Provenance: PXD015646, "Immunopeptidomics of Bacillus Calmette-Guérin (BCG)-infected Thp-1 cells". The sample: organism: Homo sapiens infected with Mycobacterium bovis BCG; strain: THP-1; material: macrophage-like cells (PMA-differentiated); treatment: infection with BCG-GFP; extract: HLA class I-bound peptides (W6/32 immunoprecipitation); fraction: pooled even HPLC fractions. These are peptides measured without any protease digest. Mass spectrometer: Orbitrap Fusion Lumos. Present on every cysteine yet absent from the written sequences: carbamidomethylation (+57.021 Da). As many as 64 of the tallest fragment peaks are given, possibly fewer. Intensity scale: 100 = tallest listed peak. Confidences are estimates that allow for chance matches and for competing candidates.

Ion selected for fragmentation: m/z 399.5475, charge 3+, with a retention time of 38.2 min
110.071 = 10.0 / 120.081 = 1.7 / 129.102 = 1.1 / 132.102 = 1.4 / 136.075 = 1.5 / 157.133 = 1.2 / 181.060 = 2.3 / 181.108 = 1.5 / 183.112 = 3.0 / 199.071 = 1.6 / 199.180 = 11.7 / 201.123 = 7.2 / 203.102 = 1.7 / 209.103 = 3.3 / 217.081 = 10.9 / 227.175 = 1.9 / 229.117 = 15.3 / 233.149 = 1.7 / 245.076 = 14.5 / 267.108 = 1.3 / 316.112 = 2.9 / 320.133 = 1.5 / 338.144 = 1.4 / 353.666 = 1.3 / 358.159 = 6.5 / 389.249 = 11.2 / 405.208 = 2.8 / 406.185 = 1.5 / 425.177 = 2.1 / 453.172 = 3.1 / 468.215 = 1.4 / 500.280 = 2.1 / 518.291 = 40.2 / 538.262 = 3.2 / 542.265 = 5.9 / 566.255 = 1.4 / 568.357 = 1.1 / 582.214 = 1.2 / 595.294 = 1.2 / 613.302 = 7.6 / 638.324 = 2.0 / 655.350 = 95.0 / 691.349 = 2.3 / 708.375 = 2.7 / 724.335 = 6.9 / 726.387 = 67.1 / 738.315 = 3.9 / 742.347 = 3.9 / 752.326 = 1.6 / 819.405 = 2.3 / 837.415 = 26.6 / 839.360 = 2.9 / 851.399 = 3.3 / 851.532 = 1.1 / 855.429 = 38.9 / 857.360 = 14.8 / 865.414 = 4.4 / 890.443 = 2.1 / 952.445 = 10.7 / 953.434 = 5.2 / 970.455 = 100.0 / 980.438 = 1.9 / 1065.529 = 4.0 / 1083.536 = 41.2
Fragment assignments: imm H 110.071; y1 132.102; AH-28 internal 181.108; a2 199.180; LD-28 internal 201.123; AH internal 209.103; DE-28 internal 217.081; b2 227.175; LD internal 229.117; y2 233.149; DE internal 245.076; HE internal 267.108; DEA internal 316.112; EAH-18 internal 320.133; EAH internal 338.144; LDE internal 358.159; y3 389.249; DEAH internal 453.172; y4-18 500.280; y4 518.291; y5-17 638.324; y5 655.350; y6-18 708.375; y6 726.387; y7-18 837.415; y7 855.429; y8-18 952.445; y8-17 953.434; y8 970.455; b9 1065.529; y9 1083.536
Putative peptide: ILDEAHERTL, probability 0.90; or ILDEAHERTI, probability 0.10
The I/L forms fit the peaks equally well.
Modified residues: none
Matched intensity: 85%
Bonds covered: 9 of 9
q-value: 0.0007
Precursor neutral mass: 1195.621 Da
Order not shown by the fragments: none